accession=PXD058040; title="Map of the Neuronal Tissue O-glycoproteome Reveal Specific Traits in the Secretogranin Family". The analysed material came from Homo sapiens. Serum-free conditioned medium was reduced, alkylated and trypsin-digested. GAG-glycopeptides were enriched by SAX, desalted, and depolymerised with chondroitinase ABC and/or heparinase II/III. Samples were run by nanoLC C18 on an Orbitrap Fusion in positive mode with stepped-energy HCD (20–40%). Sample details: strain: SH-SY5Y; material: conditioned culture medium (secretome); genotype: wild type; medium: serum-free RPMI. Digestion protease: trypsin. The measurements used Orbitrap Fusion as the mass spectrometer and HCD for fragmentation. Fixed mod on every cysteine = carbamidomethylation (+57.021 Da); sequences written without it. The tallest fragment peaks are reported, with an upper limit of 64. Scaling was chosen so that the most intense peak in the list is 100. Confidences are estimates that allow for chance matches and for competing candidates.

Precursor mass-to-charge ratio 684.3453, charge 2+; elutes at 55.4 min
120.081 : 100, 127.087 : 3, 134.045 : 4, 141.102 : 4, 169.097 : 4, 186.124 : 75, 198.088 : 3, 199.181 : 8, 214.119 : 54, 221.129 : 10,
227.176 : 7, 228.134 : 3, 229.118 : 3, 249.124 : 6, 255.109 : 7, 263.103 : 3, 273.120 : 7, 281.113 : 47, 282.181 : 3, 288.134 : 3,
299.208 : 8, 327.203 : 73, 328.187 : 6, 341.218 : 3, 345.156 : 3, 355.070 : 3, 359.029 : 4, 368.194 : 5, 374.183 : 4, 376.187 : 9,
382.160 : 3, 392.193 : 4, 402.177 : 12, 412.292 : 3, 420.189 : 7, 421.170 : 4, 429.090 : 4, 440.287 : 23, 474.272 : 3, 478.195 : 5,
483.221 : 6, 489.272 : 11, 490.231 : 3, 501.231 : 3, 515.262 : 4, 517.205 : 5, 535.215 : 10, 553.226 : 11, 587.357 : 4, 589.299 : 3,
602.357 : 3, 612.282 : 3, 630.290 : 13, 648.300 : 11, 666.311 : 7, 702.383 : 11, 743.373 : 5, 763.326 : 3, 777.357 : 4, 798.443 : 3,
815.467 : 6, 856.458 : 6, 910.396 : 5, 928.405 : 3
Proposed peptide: NVLIFDLGGGTFD
Reliability: 0.99
Other contenders: nothing close
Molecular formula: C63H94N14O20
Matched intensity: 79%
Bonds covered: 9 of 12
Peptide ends: one end was not made by the enzyme
Stretches of unproven order: N1-V2
Fragment matches: 134.045 (y1); 281.113 (y2); 382.160 (y3); 553.226 (y6); 666.311 (y7); 928.405 (y9); 214.119 (b2); 327.203 (b3); 440.287 (b4); 587.357 (b5); 702.383 (b6); 815.467 (b7); 263.103 (y2-H2O); 421.170 (y4-H2O); 478.195 (y5-H2O); 535.215 (y6-H2O); 648.300 (y7-H2O); 763.326 (y8-H2O); 910.396 (y9-H2O); 798.443 (b7-NH3); 186.124 (a2); 299.208 (a3); 412.292 (a4); 199.181 (LI-CO internal); 221.129 (TF-CO internal); 227.176 (LI internal); 228.134 (LGG internal); 229.118 (DL internal); 249.124 (TF internal); 273.120 (GGGT internal); 376.187 (IFD internal); 489.272 (LIFD internal); 120.081 (imm. F)